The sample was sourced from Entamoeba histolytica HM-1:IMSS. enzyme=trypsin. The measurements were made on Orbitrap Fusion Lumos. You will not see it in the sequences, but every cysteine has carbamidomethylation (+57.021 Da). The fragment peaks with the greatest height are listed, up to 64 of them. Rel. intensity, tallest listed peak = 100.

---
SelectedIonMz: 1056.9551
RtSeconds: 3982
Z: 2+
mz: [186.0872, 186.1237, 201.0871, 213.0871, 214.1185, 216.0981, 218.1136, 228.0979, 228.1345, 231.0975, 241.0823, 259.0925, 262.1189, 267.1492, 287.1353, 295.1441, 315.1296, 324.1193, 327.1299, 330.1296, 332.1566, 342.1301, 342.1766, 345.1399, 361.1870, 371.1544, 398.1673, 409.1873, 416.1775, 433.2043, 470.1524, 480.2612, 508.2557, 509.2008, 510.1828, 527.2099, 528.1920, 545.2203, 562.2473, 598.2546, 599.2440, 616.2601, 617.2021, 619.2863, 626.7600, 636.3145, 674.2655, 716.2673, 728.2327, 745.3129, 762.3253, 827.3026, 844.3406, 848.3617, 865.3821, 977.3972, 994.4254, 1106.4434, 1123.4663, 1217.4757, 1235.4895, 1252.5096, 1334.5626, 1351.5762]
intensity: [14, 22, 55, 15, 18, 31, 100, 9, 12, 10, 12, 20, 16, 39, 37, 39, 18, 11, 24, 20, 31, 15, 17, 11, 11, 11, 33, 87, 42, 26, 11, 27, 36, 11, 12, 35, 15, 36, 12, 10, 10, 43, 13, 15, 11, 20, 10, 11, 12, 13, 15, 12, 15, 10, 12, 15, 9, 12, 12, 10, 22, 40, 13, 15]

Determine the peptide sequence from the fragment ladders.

Precursor m/z 1056.9551 at 2+ works out to 2111.896 Da neutral mass.

y series from the C-terminal end, starting value H2O + H+ (19.018):
y2 218.1136: +199.0958 = possibly A + Q
y3 332.1566: +114.0430 = N
y4 433.2043: +101.0477 = T
y5 562.2473: +129.0430 = E
y7 762.3253: +200.0780 = possibly A + E
Delta mass, final y ion to intact peptide (MH+): 1350.58 = an open gap

b-ion ladder, read starting at the N-terminus, from a single proton (1.007):
b2 295.1441: +294.1368 = perhaps F + F
b3 409.1873: +114.0432 = N
b4 508.2557: +99.0684 = V
b5 636.3145: +128.0588 = Q
b7 865.3821: +229.0676 = possibly D + N
b8 994.4254: +129.0433 = E
b9 1123.4663: +129.0409 = E
b10 1252.5096: +129.0433 = E
b11 1351.5762: +99.0666 = V

These steps get as far as (294.1368 Da)NVQ(229.0676 Da)EEEV(200.0780 Da)ETN(199.0958 Da), leaving the gaps open.

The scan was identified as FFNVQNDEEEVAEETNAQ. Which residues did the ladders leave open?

294.1368 = FF (calculated 294.137)
229.0676 = ND (calculated 229.070)
200.0780 = AE (calculated 200.080)
199.0958 = AQ (calculated 199.096)
The whole peptide comes to 2111.892 Da, against 2111.896 measured.

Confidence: very high
What each peak is:
- y2, 218.1136
- b3, 409.1873
- y2-NH3, 201.0871
- y4-NH3, 416.1775
- b10, 1252.5096
- a2, 267.1492
- b2, 295.1441
- internal TNA, 287.1353
- y5-NH3, 545.2203
- b4, 508.2557
- internal TN, 216.0981
- y3, 332.1566
- a4, 480.2612
- y4, 433.2043
- internal ETN-H2O, 327.1299
- internal NV-CO, 186.1237
- b10-NH3, 1235.4895
- internal EE, 259.0925
- internal AEE, 330.1296
- b5, 636.3145
- y3-NH3, 315.1296
- internal NV, 214.1185
- internal NVQ, 342.1766
- internal FN, 262.1189
- b5-NH3, 619.2863
- b8-NH3, 977.3972
- b11, 1351.5762
- y7, 762.3253
- internal ET-H2O, 213.0871
- internal NA, 186.0872
- b11-NH3, 1334.5626
- b9, 1123.4663
- internal VQ, 228.1345
- y5, 562.2473
- internal EE-H2O, 241.0823
- b9-NH3, 1106.4434
- b7, 865.3821
- internal FNV, 361.1870
- internal ETN, 345.1399
- internal ET, 231.0975
- b7-NH3, 848.3617
- y6-NH3, 674.2655
- b8, 994.4254